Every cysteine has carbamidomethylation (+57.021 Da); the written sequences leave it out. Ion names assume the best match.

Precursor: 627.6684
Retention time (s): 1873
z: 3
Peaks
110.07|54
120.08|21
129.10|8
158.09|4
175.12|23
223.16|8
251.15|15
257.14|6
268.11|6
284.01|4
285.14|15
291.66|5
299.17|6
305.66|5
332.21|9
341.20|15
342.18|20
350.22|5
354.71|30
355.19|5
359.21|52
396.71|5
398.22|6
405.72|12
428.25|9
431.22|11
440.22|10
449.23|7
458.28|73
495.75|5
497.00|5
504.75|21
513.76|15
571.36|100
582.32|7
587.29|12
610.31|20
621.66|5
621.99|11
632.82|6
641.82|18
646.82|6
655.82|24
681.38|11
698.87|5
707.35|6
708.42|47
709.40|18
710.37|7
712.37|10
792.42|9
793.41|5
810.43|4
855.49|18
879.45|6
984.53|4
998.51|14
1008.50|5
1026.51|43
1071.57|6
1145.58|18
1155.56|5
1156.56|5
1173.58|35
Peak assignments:
110.07	imm. H
120.08	imm. F
158.09	y1-17
175.12	y1
223.16	int. HL-28
251.15	int. HL
257.14	int. FH-28
285.14	int. FH
305.66	b6(2+)
341.20	y3-18
342.18	y3-17
350.22	int. HLV
354.71	y6(2+)
355.19	b7(2+)
359.21	y3
396.71	b8-18(2+)
398.22	int. FHL
405.72	b8(2+)
428.25	y7(2+)
440.22	b9-18(2+)
449.23	b9(2+)
458.28	y4
504.75	b10-18(2+)
513.76	b10(2+)
571.36	y5
582.32	a6
587.29	b11(2+)
610.31	b6
621.66	parent-18(3+)
621.99	parent-17(3+)
646.82	b12-18(2+)
655.82	b12(2+)
698.87	y13-17(2+)
708.42	y6
712.37	b13(2+)
792.42	b8-18
810.43	b8
855.49	y7
879.45	b9-18
984.53	y8
998.51	a10
1008.50	b10-18
1026.51	b10
1071.57	y9
1145.58	a11
1155.56	b11-18
1156.56	b11-18 isotope
1173.58	b11
Best match: HSRSAAVTSEFHLVPSR
Match confidence: high, 99%
Lower-ranked matches: n/a
Theoretical neutral mass: 1879.9653 Da | Precursor mass error: +9.6 ppm | Explained intensity: 87% | Cleavages seen: 10 of 16 | Taxon: Homo sapiens | Precursor neutral mass: 1879.983 Da

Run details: The sample is from Homo sapiens. Digest: trypsin. Note that fragmentation was by HCD.